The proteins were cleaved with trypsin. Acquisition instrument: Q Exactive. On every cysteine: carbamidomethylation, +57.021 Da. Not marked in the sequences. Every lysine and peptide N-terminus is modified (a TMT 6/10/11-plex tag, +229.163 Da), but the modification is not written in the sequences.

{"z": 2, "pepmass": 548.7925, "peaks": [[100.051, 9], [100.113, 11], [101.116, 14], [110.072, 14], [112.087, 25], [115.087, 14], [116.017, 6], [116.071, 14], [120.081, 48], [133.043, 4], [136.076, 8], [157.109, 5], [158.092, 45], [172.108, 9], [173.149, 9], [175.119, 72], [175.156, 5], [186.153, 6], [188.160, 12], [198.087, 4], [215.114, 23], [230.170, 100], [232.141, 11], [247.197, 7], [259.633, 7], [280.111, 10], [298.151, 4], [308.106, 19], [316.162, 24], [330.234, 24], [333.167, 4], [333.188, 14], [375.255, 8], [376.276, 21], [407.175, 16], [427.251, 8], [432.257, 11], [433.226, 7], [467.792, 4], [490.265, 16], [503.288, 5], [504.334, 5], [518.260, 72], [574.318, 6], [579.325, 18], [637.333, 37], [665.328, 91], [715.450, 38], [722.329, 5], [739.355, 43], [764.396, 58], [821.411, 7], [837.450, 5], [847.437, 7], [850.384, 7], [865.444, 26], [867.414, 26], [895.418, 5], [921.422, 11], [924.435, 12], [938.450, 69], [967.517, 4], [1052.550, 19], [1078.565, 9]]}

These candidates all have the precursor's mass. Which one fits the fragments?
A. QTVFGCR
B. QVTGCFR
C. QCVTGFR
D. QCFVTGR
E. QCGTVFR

Option D, QCFVTGR.

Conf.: almost certain
Peak assignments:
  112.087 Imm-R-NH3
  120.081 Imm-F
  133.043 Imm-C(cam)
  157.109 y1-H2O
  158.092 y1-NH3
  175.119 y1
  215.114 y2-NH3
  230.170 cleaved tag
  232.141 y2
  280.111 int(CF-CO)
  308.106 int(CF)
  316.162 y3-NH3
  330.234 a1
  333.188 y3
  407.175 int(CFV)
  432.257 y4
  490.265 a2
  518.260 b2
  579.325 y5
  637.333 a3
  665.328 b3
  722.329 y6-NH3
  739.355 y6
  764.396 b4
  837.450 a5
  847.437 b5-H2O
  865.444 b5